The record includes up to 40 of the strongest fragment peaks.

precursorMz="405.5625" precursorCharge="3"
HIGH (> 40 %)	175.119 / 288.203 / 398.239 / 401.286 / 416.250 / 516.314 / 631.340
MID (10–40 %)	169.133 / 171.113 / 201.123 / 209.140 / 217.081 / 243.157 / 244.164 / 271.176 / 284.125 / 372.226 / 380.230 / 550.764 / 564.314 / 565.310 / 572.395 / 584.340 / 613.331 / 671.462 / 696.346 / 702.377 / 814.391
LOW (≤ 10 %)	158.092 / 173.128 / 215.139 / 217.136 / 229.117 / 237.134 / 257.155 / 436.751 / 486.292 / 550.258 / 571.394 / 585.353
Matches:
1. KTVSPADDILR: secure, 99%
Calculated mass: 1213.6667 Da | Precursor error: -0.8 ppm | Bond coverage: 7 of 10 | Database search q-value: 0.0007 | Stretches of unproven order: K1-S4
Interpreted peaks: y1-NH3+ (158.09) | internal-TV-CO (173.13) | y1+ (175.12) | internal-TV (201.12) | internal-DI (229.12) | b5++ (257.16) | y2-NH3+ (271.18) | internal-PAD (284.13) | y2+ (288.20) | b4-H2O+ (398.24) | y3+ (401.29) | b4+ (416.25) | y4+ (516.31) | b6+ (584.34) | y5-H2O+ (613.33) | y5+ (631.34) | y6+ (702.38) | b8+ (814.39)

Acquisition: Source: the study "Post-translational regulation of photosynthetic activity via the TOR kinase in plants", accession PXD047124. The sample comes from Nicotiana benthamiana. Conditions of this sample: material: leaf; treatment: AZD-8055 (TOR inhibitor); dose: 10 µM. Protein cleavage by trypsin. Data were collected with HCD fragmentation on Q Exactive.